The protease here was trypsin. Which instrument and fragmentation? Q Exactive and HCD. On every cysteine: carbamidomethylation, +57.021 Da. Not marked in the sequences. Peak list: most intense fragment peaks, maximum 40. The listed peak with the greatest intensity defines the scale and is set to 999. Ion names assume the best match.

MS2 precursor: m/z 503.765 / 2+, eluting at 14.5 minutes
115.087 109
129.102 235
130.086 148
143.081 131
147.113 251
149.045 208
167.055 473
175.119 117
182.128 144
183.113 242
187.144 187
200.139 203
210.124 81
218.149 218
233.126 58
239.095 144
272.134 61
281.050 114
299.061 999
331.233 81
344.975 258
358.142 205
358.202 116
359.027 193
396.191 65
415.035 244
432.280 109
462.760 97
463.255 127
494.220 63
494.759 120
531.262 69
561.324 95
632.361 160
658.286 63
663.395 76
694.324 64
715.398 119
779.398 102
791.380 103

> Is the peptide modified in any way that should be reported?
Yes, record oxidation on M3.

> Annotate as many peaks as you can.
147.113 = y1, 218.149 = y2, 331.233 = y3, 432.280 = y4, 561.324 = y5, 632.361 = y6, 779.398 = y7, 129.102 = y1-H2O, 130.086 = y1-NH3, 715.398 = y7-CH4SO, 210.124 = b2-H2O, 358.142 = b3-NH3, 658.286 = b6-H2O, 200.139 = a2, 494.759 = parent-H2O²⁺

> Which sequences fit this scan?
QVM(ox)AETLAK (confidence 99%)

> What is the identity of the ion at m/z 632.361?
mz=632.361; ion=y6; description=the last 6 residues (AETLAK), charge 1+

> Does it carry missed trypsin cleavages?
Count: 0.

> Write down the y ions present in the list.
y1, y2, y3, y4, y5, y6 and y7.